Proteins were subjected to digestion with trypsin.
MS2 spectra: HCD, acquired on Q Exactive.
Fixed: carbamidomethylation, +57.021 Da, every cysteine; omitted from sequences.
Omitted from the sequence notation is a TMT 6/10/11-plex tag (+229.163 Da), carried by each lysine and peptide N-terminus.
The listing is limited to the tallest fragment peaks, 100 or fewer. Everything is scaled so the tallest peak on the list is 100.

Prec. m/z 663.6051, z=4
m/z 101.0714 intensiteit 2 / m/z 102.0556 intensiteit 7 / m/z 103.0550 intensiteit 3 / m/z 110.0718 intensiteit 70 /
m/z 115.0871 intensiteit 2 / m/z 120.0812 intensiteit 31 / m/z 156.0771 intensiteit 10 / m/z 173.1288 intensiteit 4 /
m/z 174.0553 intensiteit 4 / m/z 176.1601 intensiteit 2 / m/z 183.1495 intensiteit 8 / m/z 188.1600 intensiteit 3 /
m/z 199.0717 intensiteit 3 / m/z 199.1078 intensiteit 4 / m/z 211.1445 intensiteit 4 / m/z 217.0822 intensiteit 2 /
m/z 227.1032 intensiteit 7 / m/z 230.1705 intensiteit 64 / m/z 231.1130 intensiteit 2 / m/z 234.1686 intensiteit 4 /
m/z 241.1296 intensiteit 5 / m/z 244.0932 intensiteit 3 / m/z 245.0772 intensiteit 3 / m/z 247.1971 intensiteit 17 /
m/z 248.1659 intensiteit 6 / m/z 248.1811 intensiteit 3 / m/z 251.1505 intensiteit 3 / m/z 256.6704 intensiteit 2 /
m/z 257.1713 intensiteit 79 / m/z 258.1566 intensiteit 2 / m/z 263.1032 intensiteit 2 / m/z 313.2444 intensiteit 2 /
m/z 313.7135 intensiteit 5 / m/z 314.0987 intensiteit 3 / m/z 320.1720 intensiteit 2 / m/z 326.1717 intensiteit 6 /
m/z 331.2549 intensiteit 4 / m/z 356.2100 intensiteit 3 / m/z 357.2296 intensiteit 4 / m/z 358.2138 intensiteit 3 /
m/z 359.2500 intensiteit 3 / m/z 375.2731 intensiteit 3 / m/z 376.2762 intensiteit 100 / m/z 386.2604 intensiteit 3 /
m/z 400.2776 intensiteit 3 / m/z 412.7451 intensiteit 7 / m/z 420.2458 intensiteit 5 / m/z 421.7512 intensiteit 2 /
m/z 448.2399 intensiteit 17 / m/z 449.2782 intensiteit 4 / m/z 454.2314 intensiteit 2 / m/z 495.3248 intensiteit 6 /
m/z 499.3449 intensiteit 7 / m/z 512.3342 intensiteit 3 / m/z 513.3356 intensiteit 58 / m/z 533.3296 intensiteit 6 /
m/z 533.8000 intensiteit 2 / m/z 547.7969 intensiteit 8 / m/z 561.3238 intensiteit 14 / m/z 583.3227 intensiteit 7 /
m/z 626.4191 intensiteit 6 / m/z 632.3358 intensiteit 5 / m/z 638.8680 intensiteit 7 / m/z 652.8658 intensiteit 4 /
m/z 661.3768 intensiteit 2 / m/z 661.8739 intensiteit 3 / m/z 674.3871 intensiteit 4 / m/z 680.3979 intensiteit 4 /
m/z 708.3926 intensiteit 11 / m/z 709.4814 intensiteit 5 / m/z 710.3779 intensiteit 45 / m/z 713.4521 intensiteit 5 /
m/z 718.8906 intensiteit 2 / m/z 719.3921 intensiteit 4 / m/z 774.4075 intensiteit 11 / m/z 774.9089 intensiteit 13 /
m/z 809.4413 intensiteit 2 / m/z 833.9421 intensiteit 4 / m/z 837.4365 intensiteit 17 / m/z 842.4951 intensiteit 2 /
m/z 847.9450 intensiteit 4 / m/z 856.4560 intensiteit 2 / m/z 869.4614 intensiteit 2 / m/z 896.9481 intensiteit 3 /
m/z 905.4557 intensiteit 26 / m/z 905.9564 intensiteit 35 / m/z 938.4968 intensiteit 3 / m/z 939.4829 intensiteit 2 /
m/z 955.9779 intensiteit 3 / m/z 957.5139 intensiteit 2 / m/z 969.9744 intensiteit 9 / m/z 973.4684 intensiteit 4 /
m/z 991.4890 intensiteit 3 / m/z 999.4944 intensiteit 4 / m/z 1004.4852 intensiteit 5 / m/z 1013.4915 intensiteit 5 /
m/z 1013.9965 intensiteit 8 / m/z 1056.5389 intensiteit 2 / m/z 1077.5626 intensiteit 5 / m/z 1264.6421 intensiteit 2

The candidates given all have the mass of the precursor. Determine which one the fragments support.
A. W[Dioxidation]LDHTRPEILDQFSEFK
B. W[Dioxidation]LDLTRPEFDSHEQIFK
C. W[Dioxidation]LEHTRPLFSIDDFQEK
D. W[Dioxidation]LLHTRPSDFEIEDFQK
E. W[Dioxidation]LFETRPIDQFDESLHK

Option: E; peptide: W[Dioxidation]LFETRPIDQFDESLHK. Matched b and y ions stand at 4 for A, 4 for B, 3 for C, 3 for D and 22 for E.

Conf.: fairly confident
Ion assignments:
- y(1), 376.2762
- y(2), 513.3356
- y(2)++, 257.1713
- y(3), 626.4191
- y(3)++, 313.7135
- y(4), 713.4521
- y(4)++, 357.2296
- y(5), 842.4951
- y(5)++, 421.7512
- y(6), 957.5139
- b(1), 448.2399
- b(2), 561.3238
- b(3), 708.3926
- b(4), 837.4365
- b(6)++, 547.7969
- b(8)++, 652.8658
- b(9)++, 710.3779
- b(10)++, 774.4075
- b(11)++, 847.9450
- b(12)++, 905.4557
- b(13)++, 969.9744
- b(14)++, 1013.4915
- y(1)-NH3, 359.2500
- y(2)-H2O, 495.3248
- y(5)-H2O++, 412.7451
- b(6)-NH3, 1077.5626
- b(12)-NH3++, 896.9481
- b(14)-H2O++, 1004.4852
- a(1), 420.2458
- a(2), 533.3296
- a(3), 680.3979
- a(4), 809.4413
- int PI-CO, 183.1495
- int ES-H2O, 199.0717
- int PI, 211.1445
- int ES, 217.0822
- int DQ, 244.0932
- int DE, 245.0772
- int LH, 251.1505
- int TR, 258.1566
- int FD, 263.1032
- int PID, 326.1717
- int PIDQ, 454.2314
- Q immonium, 101.0714
- E immonium, 102.0556
- H immonium, 110.0718
- F immonium, 120.0812
- cleaved tag, 230.1705
- b(10)++ M+1, 774.9089
- b(12)++ M+1, 905.9564
- b(14)++ M+1, 1013.9965